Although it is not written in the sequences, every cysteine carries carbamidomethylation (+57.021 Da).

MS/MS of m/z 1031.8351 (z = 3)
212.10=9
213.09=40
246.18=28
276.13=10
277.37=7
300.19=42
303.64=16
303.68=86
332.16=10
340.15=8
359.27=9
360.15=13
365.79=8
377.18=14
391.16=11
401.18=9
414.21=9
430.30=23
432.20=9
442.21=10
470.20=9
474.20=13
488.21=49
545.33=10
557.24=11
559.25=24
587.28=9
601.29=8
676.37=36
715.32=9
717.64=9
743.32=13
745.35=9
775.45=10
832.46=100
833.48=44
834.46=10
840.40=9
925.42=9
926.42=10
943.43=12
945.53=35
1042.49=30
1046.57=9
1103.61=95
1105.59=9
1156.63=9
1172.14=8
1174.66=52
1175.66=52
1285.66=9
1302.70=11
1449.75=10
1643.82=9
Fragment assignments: 246.18: y2 | 359.27: y3 | 430.30: y4 | 545.33: y5 | 676.37: y6 | 775.45: y7 | 832.46: y8 | 945.53: y9 | 1046.57: y10 | 1103.61: y11 | 1174.66: y12 | 1302.70: y13 | 1449.75: y14 | 300.19: b3 | 601.29: b5 | 943.43: b9 | 1042.49: b10 | 1156.63: y12-H2O | 1285.66: y13-NH3 | 1643.82: y16-H2O | 925.42: b9-H2O | 926.42: b9-NH3 | 212.10: int. NP | 213.09: int. PD | 276.13: int. FQ | 360.15: int. PDF | 391.16: int. FEN | 401.18: int. VWN(+0.98) | 474.20: int. NPDF | 488.21: int. FENP | 559.25: int. PDFQA | 1175.66: y12 M+1
Best hit: TVVWN(+0.98)GPMGVFENPDFQAGTIGVMDAIVK (probable, 95%)
PTMs: deamidation on N5 | Theoretical neutral mass: 3092.4987 Da | Precursor mass error: -4.9 ppm | Matched intensity: 71%

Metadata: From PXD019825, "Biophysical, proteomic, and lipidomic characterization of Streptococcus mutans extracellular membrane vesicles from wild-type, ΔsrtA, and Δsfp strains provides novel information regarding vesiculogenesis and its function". Organism of origin: Streptococcus mutans serotype C. Sample conditions: material: cytoplasmic membrane; medium: Terleckyj defined medium; genotype: wild type. Protease: trypsin. The instrument used was Q Exactive HF.